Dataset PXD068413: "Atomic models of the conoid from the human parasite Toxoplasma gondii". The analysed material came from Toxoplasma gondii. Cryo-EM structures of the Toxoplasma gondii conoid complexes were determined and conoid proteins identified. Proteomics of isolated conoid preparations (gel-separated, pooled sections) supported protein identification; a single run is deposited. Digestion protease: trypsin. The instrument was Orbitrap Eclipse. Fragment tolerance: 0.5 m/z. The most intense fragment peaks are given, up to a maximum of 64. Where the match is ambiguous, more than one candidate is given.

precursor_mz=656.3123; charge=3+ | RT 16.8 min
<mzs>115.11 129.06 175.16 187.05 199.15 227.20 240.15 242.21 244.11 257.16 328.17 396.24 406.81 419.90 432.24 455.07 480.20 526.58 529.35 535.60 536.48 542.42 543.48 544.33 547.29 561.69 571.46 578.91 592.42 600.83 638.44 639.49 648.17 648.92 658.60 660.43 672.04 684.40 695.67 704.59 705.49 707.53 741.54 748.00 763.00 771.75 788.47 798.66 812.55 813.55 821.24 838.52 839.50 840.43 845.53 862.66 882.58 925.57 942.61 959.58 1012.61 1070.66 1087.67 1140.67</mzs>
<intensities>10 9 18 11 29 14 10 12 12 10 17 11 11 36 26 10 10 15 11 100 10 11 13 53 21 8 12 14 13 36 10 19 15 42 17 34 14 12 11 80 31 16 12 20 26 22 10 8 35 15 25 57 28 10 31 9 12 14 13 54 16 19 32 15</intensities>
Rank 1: GGEGATSPGIQSSPGPSSTHR
P(correct): 99%
PTMs: none; Chemical formula: C79H127N27O32; Precursor mass error: +0.5 ppm; Share of listed intensity explained: 26%; Cleavages seen: 12 of 20; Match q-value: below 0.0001; Source protein: Transmembrane protein (TGME49_260020, S8GCC6); Species: Toxoplasma gondii
Annotation: b2 = 115.11, y1 = 175.16, b3 = 244.11, y3-NH3 = 396.24, y8++ = 419.90, y6 = 684.40, y14++ = 704.59, y7 = 741.54, y15++ = 748.00, y16++ = 798.66, y8 = 838.52, y8 iso1 = 839.50, y18++ = 862.66, y9 = 925.57, y10 = 1012.61, y11 = 1140.67